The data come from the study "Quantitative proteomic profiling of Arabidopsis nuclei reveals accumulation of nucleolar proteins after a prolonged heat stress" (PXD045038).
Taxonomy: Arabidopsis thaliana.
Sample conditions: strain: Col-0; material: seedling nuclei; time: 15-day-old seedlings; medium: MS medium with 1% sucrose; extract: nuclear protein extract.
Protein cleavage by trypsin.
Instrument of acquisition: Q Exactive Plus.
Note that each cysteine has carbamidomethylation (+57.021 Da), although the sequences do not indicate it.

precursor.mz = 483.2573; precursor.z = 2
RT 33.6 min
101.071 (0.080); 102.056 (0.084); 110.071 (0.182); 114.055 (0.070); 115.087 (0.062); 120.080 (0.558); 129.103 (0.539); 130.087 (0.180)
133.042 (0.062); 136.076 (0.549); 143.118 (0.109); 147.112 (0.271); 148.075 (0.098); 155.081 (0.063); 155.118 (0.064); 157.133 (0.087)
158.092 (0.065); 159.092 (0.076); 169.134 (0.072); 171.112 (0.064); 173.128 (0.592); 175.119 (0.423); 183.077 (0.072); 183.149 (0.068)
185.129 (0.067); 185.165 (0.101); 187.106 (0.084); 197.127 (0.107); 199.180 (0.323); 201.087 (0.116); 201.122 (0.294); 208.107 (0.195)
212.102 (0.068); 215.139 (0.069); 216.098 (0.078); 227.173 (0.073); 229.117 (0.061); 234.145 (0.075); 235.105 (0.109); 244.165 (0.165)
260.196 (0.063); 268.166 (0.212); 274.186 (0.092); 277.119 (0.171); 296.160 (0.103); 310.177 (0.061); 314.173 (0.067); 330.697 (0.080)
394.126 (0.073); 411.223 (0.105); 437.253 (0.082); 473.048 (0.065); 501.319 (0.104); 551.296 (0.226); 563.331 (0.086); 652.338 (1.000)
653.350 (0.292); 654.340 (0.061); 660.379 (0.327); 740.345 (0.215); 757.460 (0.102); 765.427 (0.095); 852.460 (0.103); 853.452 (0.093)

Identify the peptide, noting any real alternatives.
- (ac)-ASITNYVR - confident, 99%

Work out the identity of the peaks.
y1 +R at 175.119, y2 +V at 274.186, y3 +Y at 437.253, y4 +N at 551.296, y5 +T at 652.338, y6 +I at 765.427, y7 +S at 852.460, b1 +(ac)-A at 114.055, b2 +S at 201.087, b3 +I at 314.173, y1-NH3 at 158.092, b2-H2O at 183.077, b3-H2O at 296.160, imm(Y) at 136.076

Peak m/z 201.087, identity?
Ion: b2. m/z: 201.087. Corresponds to the first 2 residues (AS), charge 1+.

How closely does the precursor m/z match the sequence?
The error is +2.3 ppm relative to the theoretical m/z of 483.2562.

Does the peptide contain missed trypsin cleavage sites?
Zero missed sites.